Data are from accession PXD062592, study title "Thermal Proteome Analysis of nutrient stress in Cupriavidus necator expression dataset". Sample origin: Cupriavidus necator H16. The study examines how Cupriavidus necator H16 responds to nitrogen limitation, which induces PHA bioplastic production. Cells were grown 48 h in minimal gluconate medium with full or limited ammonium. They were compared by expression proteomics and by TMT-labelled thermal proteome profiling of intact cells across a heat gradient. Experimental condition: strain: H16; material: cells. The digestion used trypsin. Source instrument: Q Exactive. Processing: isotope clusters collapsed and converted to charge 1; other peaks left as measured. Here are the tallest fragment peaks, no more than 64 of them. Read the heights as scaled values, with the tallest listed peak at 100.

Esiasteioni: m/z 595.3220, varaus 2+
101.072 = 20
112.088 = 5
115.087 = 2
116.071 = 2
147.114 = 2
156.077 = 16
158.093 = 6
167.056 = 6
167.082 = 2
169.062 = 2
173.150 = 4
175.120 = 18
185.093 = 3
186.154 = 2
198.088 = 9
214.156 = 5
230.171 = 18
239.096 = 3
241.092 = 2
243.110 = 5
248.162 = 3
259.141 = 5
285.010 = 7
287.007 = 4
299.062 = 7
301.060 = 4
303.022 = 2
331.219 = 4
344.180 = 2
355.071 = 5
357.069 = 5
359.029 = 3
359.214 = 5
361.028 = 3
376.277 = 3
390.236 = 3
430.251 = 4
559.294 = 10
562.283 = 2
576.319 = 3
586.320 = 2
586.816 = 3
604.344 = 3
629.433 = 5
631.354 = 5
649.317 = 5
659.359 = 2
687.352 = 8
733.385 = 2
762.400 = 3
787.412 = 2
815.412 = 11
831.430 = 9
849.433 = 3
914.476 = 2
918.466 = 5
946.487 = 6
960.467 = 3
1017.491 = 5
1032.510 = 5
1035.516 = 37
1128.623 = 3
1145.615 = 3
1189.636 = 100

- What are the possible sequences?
  (tmt)-EAEQQVTR - very high

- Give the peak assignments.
  101.072 is imm. Q | 112.088 is imm. R-17 | 158.093 is y(1)-17 | 175.120 is y(1) | 230.171 is whole tag | 259.141 is y(2)-17 | 331.219 is a(1) | 359.214 is b(1) | 430.251 is b(2) | 559.294 is b(3) | 586.320 is prec-18^2+ | 586.816 is prec-17^2+ | 631.354 is y(5) | 659.359 is a(4) | 687.352 is b(4) | 787.412 is a(5) | 815.412 is b(5) | 831.430 is y(7) | 914.476 is b(6) | 1189.636 is prec